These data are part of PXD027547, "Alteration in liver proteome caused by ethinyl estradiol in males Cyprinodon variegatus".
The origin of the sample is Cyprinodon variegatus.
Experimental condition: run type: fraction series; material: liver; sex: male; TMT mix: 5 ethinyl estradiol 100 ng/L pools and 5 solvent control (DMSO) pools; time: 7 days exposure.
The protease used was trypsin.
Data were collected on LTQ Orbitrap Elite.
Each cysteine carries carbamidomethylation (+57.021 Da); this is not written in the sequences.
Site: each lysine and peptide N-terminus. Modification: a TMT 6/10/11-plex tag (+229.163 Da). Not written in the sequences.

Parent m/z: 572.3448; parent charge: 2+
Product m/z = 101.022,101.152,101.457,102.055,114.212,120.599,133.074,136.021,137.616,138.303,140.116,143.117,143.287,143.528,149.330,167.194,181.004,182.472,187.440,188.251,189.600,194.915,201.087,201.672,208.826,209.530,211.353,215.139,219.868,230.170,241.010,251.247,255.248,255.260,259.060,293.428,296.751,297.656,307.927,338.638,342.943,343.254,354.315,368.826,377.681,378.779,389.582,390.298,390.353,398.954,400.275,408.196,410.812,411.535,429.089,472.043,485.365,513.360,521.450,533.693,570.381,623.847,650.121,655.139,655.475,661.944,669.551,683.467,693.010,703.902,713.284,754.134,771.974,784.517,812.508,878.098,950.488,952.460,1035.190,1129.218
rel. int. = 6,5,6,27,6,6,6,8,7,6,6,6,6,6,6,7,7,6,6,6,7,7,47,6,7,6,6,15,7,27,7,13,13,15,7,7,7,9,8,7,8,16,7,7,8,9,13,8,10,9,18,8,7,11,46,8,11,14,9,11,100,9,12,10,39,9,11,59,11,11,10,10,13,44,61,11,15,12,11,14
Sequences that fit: {"LGLGLELEA": "secure"}
Formula: C49[13C]4H91N10[15N]O16
Monoisotopic mass: 1142.6750 Da
Error: +0.1 ppm
Explained intensity: 43%
Protein match: Non-selective voltage-gated ion channel VDAC2 (A0A3Q2G6M1)
Organism: Cyprinodon variegatus
Measured neutral mass: 1142.675 Da
Fragment annotation:
570.38 → b4
812.51 → b6
683.47 → b5
201.09 → y2-H2O
784.52 → a6
655.48 → a5
230.17 → intact tag
102.06 → imm. E
400.28 → b2
343.25 → b1
513.36 → b3
485.37 → a3